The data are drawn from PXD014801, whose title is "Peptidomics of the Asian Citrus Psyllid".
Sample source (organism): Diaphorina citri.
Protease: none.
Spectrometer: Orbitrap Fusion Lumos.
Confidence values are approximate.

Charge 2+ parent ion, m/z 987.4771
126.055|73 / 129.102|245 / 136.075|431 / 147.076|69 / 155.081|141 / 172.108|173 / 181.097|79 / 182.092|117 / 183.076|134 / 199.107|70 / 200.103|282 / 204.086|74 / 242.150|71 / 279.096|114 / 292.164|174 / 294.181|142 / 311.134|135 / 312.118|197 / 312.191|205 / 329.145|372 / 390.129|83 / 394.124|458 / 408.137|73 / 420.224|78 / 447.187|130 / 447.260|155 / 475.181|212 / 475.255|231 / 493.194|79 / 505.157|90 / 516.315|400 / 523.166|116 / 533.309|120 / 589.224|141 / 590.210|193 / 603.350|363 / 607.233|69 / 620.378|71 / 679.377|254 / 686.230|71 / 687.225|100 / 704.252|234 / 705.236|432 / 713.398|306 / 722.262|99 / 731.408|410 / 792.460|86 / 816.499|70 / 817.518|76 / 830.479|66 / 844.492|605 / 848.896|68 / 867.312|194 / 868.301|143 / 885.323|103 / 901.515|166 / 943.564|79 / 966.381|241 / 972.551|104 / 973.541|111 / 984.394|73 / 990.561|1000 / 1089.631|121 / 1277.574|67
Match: QAEYDDYVPTLYKQLGA
Match probability: 99%
Other contenders: none
PTMs: none
Calculated monoisotopic mass: 1972.9418 Da
Mass error: -1.1 ppm
Share of listed intensity explained: 80%
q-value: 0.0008
From protein: Uncharacterized protein LOC103511519 (LOC103511519, A0A1S3D4U3)
Protein positions: 585-601
Neutral mass: 1972.940 Da
Identified fragments: 990.561 -> y(9), 394.124 -> YDD internal, 705.236 -> b(6)-NH3, 136.075 -> immonium Y, 731.408 -> PTLYKQ internal, 516.315 -> y(5), 329.145 -> b(3), 603.350 -> PTLYK internal, 200.103 -> b(2), 679.377 -> y(6), 966.381 -> b(8)-H2O, 704.252 -> b(6)-H2O, 475.255 -> PTLY internal, 475.181 -> b(4)-NH3, 312.191 -> PTL internal, 312.118 -> b(3)-NH3, 867.312 -> b(7)-H2O, 590.210 -> b(5)-NH3, 292.164 -> YK internal, 172.108 -> a(2), 447.260 -> y(8) 2+, 868.301 -> b(7)-NH3, 294.181 -> PTL-H2O internal, 589.224 -> b(5)-H2O, 311.134 -> b(3)-H2O, 183.076 -> b(2)-NH3, 1089.631 -> y(10), 533.309 -> LYKQ internal, 182.092 -> b(2)-H2O, 523.166 -> EYDD internal, 279.096 -> YD internal, 973.541 -> y(9)-NH3, 972.551 -> y(9)-H2O, 885.323 -> b(7), 722.262 -> b(6), 792.460 -> y(7), 390.129 -> EYD-H2O internal, 181.097 -> PT-H2O internal, 493.194 -> DDYV internal, 420.224 -> YKQ internal, 984.394 -> b(8), 408.137 -> EYD internal, 242.150 -> y(3)-H2O, 199.107 -> PT internal, 607.233 -> b(5), 147.076 -> y(2), 848.896 -> b(14)-H2O 2+, 1277.574 -> b(11)-H2O